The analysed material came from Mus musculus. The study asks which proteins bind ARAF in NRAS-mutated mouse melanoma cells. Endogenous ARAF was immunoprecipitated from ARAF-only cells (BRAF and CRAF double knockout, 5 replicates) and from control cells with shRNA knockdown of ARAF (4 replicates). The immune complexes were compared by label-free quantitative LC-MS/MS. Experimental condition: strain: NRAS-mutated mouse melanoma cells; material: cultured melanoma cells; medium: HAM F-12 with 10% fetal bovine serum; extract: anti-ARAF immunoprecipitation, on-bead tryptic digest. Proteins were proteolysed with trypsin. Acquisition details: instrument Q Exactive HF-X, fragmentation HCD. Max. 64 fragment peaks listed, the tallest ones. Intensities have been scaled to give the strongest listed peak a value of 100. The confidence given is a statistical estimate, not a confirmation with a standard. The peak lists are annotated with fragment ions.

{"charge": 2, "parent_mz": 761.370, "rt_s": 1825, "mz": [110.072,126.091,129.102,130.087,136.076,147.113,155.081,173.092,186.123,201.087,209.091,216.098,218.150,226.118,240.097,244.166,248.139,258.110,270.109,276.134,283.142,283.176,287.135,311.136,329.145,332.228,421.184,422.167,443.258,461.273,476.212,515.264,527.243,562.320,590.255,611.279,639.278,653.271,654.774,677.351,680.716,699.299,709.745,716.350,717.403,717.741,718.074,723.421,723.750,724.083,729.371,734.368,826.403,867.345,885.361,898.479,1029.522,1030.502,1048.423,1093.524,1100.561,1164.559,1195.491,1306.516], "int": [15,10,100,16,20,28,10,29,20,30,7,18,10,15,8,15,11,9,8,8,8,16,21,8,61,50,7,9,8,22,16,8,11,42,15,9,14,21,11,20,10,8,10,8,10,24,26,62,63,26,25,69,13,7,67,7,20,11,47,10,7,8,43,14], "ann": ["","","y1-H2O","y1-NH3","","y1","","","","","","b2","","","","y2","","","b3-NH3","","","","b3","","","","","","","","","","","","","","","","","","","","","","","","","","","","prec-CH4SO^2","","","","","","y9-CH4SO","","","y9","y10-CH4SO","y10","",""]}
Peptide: TNAAAM[Oxidation]NMGRPFPK
Assignment confidence: 0.70
Alternatives: TNAAAMNM[Oxidation]GRPFPK (prob. 0.15)
The doubt is over which residue is modified.
From protein: La-related protein 4 (Larp4, Q8BWW4)
Species: Mus musculus